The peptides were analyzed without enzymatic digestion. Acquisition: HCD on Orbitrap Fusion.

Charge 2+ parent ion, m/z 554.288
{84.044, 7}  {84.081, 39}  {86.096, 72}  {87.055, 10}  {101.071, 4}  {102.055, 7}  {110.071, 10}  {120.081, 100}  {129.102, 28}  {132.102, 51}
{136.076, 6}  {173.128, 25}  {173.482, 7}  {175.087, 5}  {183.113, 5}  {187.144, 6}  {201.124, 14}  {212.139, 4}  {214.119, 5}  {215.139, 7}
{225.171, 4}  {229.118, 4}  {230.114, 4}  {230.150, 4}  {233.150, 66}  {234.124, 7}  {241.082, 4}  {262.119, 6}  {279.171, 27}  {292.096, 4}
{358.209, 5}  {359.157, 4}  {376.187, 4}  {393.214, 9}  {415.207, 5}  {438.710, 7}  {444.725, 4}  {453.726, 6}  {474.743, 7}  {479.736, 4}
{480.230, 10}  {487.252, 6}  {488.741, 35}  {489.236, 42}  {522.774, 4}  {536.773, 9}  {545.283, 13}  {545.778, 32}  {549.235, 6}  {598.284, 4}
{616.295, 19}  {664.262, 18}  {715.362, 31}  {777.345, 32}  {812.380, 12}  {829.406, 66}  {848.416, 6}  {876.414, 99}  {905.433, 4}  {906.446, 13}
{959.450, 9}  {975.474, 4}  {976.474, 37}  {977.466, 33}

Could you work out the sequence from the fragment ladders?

The precursor at m/z 554.288, charge 2+, has a neutral mass of 1106.561 Da.

Here is the y series, read from the C-terminus and starting from water plus a proton (19.018):
y1 132.102: +113.084 = L/I
y2 279.171: +147.069 = F
y3 393.214: +114.043 = N
Beyond the last y ion, up to the whole peptide (MH+): 714.35 = unidentified residues

b-ion ladder, read starting at the N-terminus, from a single proton (1.007):
b2 230.150: +229.143 = perhaps K + T (order unknown)
b3 358.209: +128.059 = Q
b4 487.252: +129.043 = E
b5 616.295: +129.043 = E
b6 715.362: +99.067 = V
b7 829.406: +114.044 = N
b8 976.474: +147.068 = F
Last b ion to MH+ minus water: 113.08 = L/I

Reading, N- to C-terminus: [229.143]QEEVNFL (unresolved stretches are given as masses). L is written for L/I.

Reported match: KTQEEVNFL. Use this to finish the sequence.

229.143 Da is KT, whose residues add up to 229.143.
The whole peptide comes to 1106.561 Da, against 1106.561 measured.

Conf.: very strong
Explained peaks: imm F 120.081, imm L/I 86.096, b7 829.406, y1 132.102, imm K-NH3 84.081, b8 976.474, b8++ 488.741, parent-NH3++ 545.778, b6 715.362, y2 279.171, b5 616.295, int(EV-CO) 201.124, parent-H2O++ 545.283, b7-NH3 812.380, imm N 87.055, b8-NH3++ 480.230, b8-NH3 959.450, y3 393.214, imm E-H2O 84.044, imm E 102.055, int(NF-CO) 234.124, int(NF) 262.119, b4 487.252, b7++ 415.207, int(VN) 214.119, b3 358.209, b5-H2O 598.284, b8-H2O++ 479.736, b2-H2O 212.139, imm Q 101.071, y3-NH3 376.187, int(TQ) 230.114, int(EV) 229.118, int(TQE) 359.157, b2 230.150